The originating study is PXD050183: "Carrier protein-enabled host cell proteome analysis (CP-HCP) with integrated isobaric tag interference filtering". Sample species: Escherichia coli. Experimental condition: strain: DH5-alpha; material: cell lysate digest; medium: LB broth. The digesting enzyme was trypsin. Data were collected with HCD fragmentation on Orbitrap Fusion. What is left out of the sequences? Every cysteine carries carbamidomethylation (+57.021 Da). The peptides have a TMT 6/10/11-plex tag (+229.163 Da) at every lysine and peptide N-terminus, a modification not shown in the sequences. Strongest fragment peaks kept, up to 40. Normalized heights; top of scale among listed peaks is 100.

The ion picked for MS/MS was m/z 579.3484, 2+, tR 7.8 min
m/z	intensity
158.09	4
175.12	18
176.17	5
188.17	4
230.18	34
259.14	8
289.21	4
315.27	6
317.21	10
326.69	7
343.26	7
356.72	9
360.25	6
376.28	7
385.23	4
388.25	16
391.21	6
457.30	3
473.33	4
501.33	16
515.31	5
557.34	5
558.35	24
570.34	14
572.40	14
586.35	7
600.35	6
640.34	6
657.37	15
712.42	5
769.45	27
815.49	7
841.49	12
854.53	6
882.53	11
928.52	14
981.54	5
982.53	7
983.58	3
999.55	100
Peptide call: SALGPGGLTR, 99%
Mass error: +4.8 ppm
Explained intensity: 46%
Bonds covered: 8 of 9
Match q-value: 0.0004
From protein: DNA-directed RNA polymerase subunit beta (rpoB, P0A8V4)
Protein positions: 531-540
Species: Escherichia coli
Measured neutral mass: 1156.682 Da
Residues the ladder does not order: P5-G6
Explained peaks: 158.09 y1-17, 175.12 y1, 259.14 y2-17, 289.21 a1, 317.21 b1, 360.25 a2, 388.25 b2, 473.33 a3, 501.33 b3, 558.35 b4, 570.34 parent-18^2, 600.35 y6, 640.34 y7-17, 657.37 y7, 712.42 b6, 769.45 b7, 841.49 y9, 854.53 a8, 882.53 b8, 983.58 b9